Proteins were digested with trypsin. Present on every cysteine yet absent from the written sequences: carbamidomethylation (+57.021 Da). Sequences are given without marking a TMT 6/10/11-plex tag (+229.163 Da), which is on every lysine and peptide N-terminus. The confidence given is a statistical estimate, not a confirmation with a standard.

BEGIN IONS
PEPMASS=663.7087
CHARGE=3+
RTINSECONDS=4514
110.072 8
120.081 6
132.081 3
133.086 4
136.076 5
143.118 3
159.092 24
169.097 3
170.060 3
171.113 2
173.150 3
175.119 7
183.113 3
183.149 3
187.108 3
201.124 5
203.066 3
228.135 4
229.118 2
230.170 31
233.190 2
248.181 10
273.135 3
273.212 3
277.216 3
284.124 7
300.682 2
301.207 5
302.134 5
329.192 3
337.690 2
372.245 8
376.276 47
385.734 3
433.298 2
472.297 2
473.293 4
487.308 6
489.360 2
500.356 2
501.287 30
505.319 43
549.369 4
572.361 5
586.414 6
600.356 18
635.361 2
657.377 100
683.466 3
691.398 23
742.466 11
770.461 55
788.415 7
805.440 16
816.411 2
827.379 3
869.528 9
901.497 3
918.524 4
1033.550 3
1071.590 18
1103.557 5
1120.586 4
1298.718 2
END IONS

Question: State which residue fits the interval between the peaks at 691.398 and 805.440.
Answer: The spacing comes out at 114.042. That corresponds to asparagine (N), residue mass 114.043.

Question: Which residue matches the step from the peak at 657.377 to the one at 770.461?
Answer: The step is 113.084; leucine or isoleucine (L/I) has residue mass 113.084 and matches it.

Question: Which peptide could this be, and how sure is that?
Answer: AAEVGIVSDLNWEK
Est. probability: 99%

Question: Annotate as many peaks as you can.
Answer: internal GI-CO = 143.12 | immonium W = 159.09 | internal VS-H2O = 169.10 | internal GI = 171.11 | internal VS = 187.11 | internal EV-CO = 201.12 | internal SD = 203.07 | internal LN = 228.14 | internal EV = 229.12 | intact tag = 230.17 | a1 = 273.21 | internal VSD-H2O = 284.12 | b1 = 301.21 | internal VSD = 302.13 | y3-NH3^2 = 337.69 | b2 = 372.25 | y1 = 376.28 | a3 = 473.29 | y2-H2O = 487.31 | b3 = 501.29 | y2 = 505.32 | a4 = 572.36 | b4 = 600.36 | b5 = 657.38 | y3 = 691.40 | a6 = 742.47 | b6 = 770.46 | y4-NH3 = 788.42 | y4 = 805.44 | b7 = 869.53 | y5-NH3 = 901.50 | y5 = 918.52 | y6 = 1033.55 | b9 = 1071.59 | y7-NH3 = 1103.56 | y7 = 1120.59 | b11 = 1298.72

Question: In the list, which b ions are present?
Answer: b1, b2, b3, b4, b5, b6, b7, b9 and b11.

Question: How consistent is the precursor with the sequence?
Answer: Theoretical m/z 663.7068; mass error +2.9 ppm.